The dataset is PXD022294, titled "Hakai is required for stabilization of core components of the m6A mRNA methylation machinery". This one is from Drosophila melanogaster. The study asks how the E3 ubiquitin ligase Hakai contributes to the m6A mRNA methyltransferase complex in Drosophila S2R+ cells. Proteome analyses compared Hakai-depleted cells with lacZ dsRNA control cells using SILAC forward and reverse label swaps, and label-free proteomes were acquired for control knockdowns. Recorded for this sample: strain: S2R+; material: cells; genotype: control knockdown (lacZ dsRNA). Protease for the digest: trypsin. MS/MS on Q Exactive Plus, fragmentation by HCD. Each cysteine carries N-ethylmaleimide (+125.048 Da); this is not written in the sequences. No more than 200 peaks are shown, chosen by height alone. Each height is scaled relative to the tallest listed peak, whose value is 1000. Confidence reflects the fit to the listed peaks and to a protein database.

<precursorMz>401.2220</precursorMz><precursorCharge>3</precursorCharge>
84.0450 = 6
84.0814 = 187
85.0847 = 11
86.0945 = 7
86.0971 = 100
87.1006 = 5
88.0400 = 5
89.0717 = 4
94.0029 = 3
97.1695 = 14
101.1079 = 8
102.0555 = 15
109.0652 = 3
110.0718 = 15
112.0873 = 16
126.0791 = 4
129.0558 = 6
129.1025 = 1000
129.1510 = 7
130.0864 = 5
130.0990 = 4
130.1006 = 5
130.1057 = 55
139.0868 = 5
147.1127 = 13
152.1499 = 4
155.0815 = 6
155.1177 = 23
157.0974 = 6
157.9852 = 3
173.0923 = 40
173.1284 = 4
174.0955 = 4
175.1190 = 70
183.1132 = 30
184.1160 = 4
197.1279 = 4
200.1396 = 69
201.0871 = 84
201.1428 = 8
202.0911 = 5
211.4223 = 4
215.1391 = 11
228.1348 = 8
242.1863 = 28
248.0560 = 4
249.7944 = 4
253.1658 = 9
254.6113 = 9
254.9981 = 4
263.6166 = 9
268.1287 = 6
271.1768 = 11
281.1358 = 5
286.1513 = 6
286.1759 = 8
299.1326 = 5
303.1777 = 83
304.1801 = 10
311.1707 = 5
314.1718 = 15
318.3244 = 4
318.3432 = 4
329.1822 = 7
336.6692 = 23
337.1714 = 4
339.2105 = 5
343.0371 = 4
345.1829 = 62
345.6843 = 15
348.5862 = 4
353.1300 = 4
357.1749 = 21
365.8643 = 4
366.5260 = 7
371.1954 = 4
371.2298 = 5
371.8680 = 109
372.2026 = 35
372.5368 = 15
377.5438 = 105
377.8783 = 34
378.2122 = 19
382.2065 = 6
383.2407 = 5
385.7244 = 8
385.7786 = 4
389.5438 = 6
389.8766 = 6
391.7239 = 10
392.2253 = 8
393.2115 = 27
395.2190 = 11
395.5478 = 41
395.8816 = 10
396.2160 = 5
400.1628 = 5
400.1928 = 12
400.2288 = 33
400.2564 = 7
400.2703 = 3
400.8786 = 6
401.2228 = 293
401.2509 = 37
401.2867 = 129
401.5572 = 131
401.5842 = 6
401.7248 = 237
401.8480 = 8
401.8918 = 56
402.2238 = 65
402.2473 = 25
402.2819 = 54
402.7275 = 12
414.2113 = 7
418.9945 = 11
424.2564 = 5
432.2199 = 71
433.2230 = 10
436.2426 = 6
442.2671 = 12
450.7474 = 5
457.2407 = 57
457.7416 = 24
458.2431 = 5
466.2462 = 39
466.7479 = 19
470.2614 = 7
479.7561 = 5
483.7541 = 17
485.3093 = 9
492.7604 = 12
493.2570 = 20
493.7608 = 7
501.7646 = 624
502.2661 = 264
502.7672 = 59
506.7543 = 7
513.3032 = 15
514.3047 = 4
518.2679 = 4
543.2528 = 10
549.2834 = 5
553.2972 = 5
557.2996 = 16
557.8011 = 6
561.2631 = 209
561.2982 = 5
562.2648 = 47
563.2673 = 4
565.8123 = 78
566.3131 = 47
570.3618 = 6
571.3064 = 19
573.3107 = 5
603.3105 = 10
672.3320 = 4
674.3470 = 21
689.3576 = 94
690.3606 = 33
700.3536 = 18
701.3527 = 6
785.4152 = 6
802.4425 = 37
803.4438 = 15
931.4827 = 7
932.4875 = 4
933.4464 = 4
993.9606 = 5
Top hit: AKAEIKEEQR
Chance of being right: 0.99
Modified residues: none; Error: -1.7 ppm; Backbone bonds with an ion: 9 of 9; Protein's organism: Drosophila melanogaster; Precursor neutral mass: 1200.644 Da; Residues the ladder does not order: none
Annotated peaks:
| m/z | ion |
|---|---|
| 175.1190 | y1+ |
| 303.1777 | y2+ |
| 432.2199 | y3+ |
| 561.2631 | y4+ |
| 281.1358 | y4++ |
| 689.3576 | y5+ |
| 345.1829 | y5++ |
| 802.4425 | y6+ |
| 931.4827 | y7+ |
| 466.2462 | y7++ |
| 501.7646 | y8++ |
| 565.8123 | y9++ |
| 377.5438 | y9+++ |
| 200.1396 | b2+ |
| 271.1768 | b3+ |
| 513.3032 | b5+ |
| 385.7244 | b7++ |
| 286.1513 | y2-NH3+ |
| 414.2113 | y3-H2O+ |
| 543.2528 | y4-H2O+ |
| 672.3320 | y5-NH3+ |
| 336.6692 | y5-NH3++ |
| 785.4152 | y6-NH3+ |
| 393.2115 | y6-NH3++ |
| 457.2407 | y7-H2O++ |
| 492.7604 | y8-H2O++ |
| 557.2996 | y9-NH3++ |
| 183.1132 | b2-NH3+ |
| 253.1658 | b3-H2O+ |
| 382.2065 | b4-H2O+ |
| 485.3093 | a5+ |
| 395.2190 | precursor-H2O+++ |
| 395.5478 | precursor-NH3+++ |
| 401.2228 | precursor+++ |
| 173.0923 | AE-CO internal |
| 201.0871 | AE internal |
| 242.1863 | IK internal |
| 311.1707 | KAE-H2O internal |
| 314.1718 | AEI internal |
| 329.1822 | KAE internal |
| 371.2298 | EIK internal |
| 442.2671 | KAEI internal |
| 84.0450 | imm(E-H2O) |
| 84.0814 | imm(K-NH3) |
| 86.0971 | imm(L/I) |
| 101.1079 | imm(K) |
| 102.0555 | imm(E) |
| 112.0873 | imm(R-NH3) |
| 85.0847 | imm(K-NH3) 13C |
| 87.1006 | imm(L/I) 13C |
| 174.0955 | AE-CO internal 13C |
| 184.1160 | b2-NH3+ 13C |
| 201.1428 | b2+ 13C |
| 202.0911 | AE internal 13C |
| 304.1801 | y2+ 13C |
| 337.1714 | y5-NH3++ 13C |
| 345.6843 | y5++ 13C |
| 377.8783 | y9+++ 13C |
| 378.2122 | y9+++ 13C2 |
| 395.8816 | precursor-NH3+++ 13C |
| 396.2160 | precursor-NH3+++ 13C2 |
| 401.5572 | precursor+++ 13C |
| 433.2230 | y3+ 13C |
| 457.7416 | y7-H2O++ 13C |
| 458.2431 | y7-H2O++ 13C2 |
| 466.7479 | y7++ 13C |
| 502.2661 | y8++ 13C |
| 502.7672 | y8++ 13C2 |
| 514.3047 | b5+ 13C |
| 557.8011 | y9-NH3++ 13C |
| 562.2648 | y4+ 13C |
| 563.2673 | y4+ 13C2 |
| 566.3131 | y9++ 13C |
| 690.3606 | y5+ 13C |
| 803.4438 | y6+ 13C |
| 932.4875 | y7+ 13C |